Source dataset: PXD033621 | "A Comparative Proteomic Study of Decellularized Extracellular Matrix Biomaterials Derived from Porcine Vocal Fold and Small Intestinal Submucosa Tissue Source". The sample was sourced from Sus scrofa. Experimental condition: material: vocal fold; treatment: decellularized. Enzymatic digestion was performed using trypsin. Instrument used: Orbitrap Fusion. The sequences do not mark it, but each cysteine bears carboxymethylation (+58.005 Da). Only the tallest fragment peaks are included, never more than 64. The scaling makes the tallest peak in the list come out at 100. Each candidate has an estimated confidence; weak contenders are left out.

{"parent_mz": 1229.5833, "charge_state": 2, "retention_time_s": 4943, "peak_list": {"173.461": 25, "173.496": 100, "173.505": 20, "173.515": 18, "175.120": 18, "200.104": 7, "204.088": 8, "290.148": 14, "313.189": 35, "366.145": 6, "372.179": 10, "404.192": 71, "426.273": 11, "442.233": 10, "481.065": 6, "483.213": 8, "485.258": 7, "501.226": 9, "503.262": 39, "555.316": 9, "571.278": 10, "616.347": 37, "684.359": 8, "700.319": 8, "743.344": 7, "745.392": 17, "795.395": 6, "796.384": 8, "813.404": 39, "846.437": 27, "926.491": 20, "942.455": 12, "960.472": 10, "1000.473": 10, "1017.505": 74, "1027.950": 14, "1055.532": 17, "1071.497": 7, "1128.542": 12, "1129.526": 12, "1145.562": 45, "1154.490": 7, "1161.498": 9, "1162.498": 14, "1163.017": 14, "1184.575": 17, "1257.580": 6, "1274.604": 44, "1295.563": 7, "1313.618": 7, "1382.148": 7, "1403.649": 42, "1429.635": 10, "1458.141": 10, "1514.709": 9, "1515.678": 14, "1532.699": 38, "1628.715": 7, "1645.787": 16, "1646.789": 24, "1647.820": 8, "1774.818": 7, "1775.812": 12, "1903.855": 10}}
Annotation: y(1) +R = 175.12, y(2) +D = 290.15, y(3) +N = 404.19, y(4) +V = 503.26, y(5) +L = 616.35, y(6) +E = 745.39, y(7) +T = 846.44, y(8) +N = 960.47, y(9) +G = 1017.51, y(10) +Q = 1145.56, y(11) +E = 1274.60, y(12) +E = 1403.65, y(13) +E = 1532.70, y(14) +L = 1645.79, y(15) +E = 1774.82, y(16) +E = 1903.86, b(3) +IAQ = 313.19, b(4) +L = 426.27, b(5) +E = 555.32, b(6) +E = 684.36, b(7) +E = 813.40, b(8) +L = 926.49, b(9) +E = 1055.53, b(10) +E = 1184.58, b(11) +E = 1313.62, y(9)-NH3 = 1000.47, y(10)-NH3 = 1128.54, y(11)-NH3 = 1257.58, y(13)-NH3 = 1515.68, b(7)-H2O = 795.40, b(7)-NH3 = 796.38, AQ internal = 200.10, LEE internal = 372.18, AQLE internal = 442.23, y(14) M+1 = 1646.79, y(15) M+1 = 1775.81
Top candidate: IAQLEEELEEEQGNTELVNDR
ID confidence: high
Modified residues: none | Bond coverage: 18 of 20 | Precursor neutral mass: 2457.152 Da | Order not fixed by the main ion series: I1-Q3